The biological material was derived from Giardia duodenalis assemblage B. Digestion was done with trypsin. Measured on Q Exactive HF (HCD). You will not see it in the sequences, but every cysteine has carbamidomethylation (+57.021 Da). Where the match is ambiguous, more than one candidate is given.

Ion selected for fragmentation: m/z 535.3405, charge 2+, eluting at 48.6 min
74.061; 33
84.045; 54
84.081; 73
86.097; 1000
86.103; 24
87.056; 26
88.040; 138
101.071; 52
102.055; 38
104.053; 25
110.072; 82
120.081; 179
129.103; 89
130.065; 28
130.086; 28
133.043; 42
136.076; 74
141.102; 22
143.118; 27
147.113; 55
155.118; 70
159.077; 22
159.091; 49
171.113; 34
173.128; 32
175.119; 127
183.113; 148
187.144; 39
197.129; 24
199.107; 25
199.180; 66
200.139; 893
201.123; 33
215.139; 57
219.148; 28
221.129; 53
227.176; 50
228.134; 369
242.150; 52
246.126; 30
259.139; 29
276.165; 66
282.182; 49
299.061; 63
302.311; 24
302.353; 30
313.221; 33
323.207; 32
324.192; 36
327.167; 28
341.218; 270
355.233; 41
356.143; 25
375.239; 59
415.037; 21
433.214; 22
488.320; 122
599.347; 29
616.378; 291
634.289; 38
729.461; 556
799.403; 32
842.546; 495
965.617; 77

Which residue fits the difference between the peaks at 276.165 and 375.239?
The peaks are 99.074 apart, matching valine (V) with residue mass 99.068.

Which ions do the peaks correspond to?
74.061 imm T | 84.045 imm Q-NH3 | 86.097 imm L/I | 87.056 a1 | 101.071 imm Q | 173.128 internal VT-CO | 175.119 y1 | 183.113 internal VT-H2O | 199.180 internal LL-CO | 200.139 a2 | 201.123 internal VT | 227.176 internal LL | 228.134 b2 | 242.150 internal LQ | 259.139 y2-NH3 | 276.165 y2 | 313.221 a3 | 323.207 b3-H2O | 324.192 b3-NH3 | 341.218 b3 | 355.233 internal LLQ | 375.239 y3 | 488.320 y4 | 599.347 y5-NH3 | 616.378 y5 | 729.461 y6 | 842.546 y7

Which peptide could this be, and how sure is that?
NLLLQLVTR, probability 99%

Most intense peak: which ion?
mz=86.097; ion=imm L/I; description=the immonium ion of leucine or isoleucine

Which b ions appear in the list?
b2 and b3.

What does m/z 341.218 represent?
m/z 341.218 represents b3, namely the first 3 residues (NLL), charge 1+.

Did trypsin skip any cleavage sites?
None were missed.